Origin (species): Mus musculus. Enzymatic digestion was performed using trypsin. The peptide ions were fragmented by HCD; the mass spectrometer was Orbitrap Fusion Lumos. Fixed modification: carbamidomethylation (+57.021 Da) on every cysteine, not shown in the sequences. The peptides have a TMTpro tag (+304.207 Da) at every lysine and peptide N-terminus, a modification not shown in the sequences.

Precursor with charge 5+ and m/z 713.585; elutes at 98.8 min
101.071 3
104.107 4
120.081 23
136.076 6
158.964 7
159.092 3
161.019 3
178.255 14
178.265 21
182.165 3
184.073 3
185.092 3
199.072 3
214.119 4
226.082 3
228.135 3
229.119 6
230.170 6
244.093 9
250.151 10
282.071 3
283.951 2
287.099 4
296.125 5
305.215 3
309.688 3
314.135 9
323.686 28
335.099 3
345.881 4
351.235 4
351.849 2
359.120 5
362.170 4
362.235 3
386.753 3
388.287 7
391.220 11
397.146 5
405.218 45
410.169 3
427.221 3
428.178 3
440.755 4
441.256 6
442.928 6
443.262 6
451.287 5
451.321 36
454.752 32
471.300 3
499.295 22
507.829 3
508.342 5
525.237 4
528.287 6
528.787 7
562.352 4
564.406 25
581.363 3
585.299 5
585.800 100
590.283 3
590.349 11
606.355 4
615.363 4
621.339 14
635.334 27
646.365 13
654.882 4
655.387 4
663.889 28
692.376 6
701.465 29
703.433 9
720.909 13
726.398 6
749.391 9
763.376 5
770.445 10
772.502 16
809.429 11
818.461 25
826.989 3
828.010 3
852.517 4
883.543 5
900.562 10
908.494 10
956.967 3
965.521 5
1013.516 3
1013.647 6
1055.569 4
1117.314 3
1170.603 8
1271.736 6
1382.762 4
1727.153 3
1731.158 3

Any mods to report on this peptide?
None to report.

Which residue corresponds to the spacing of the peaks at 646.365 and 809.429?
Taking the difference yields 163.064, in agreement with tyrosine (Y), residue mass 163.063.

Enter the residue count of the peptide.
Residue count: 26.

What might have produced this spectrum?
{"GHFYVFDVLDQDGNIVNPSEIQAHLK": "firm, 99%"}

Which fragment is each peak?
m/z 451.32: y1 +K
m/z 564.41: y2 +L
m/z 701.47: y3 +H
m/z 351.24: y3 2+
m/z 772.50: y4 +A
m/z 386.75: y4 2+
m/z 900.56: y5 +Q
m/z 1013.65: y6 +I
m/z 615.36: y8 2+ +SE
m/z 663.89: y9 2+ +P
m/z 442.93: y9 3+
m/z 720.91: y10 2+ +N
m/z 770.45: y11 2+ +V
m/z 826.99: y12 2+ +I
m/z 362.24: b1 +G
m/z 499.30: b2 +H
m/z 250.15: b2 2+
m/z 646.37: b3 +F
m/z 323.69: b3 2+
m/z 809.43: b4 +Y
m/z 405.22: b4 2+
m/z 908.49: b5 +V
m/z 454.75: b5 2+
m/z 1055.57: b6 +F
m/z 528.29: b6 2+
m/z 1170.60: b7 +D
m/z 585.80: b7 2+
m/z 635.33: b8 2+ +V
m/z 749.39: b10 2+ +LD
m/z 606.36: y8-H2O 2+
m/z 654.88: y9-H2O 2+
m/z 471.30: a2
m/z 185.09: int PS
m/z 214.12: int VN
m/z 228.14: int NI
m/z 229.12: int LD
m/z 244.09: int DQ
m/z 287.10: int DGN
m/z 296.13: int PSE-H2O
m/z 314.14: int PSE
m/z 359.12: int DQD
m/z 362.17: int VFD
m/z 427.22: int PSEI
m/z 428.18: int NPSE
m/z 525.24: int YVFD
m/z 101.07: imm(Q)
m/z 120.08: imm(F)
m/z 136.08: imm(Y)
m/z 305.22: intact tag
m/z 443.26: y9 3+ M+1
m/z 528.79: b6 2+ M+1
m/z 655.39: y9-H2O 2+ M+1

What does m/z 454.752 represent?
Assignment for m/z 454.752: b5 2+, i.e. the first 5 residues (GHFYV), charge 2+.

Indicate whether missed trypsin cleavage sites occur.
No site was missed.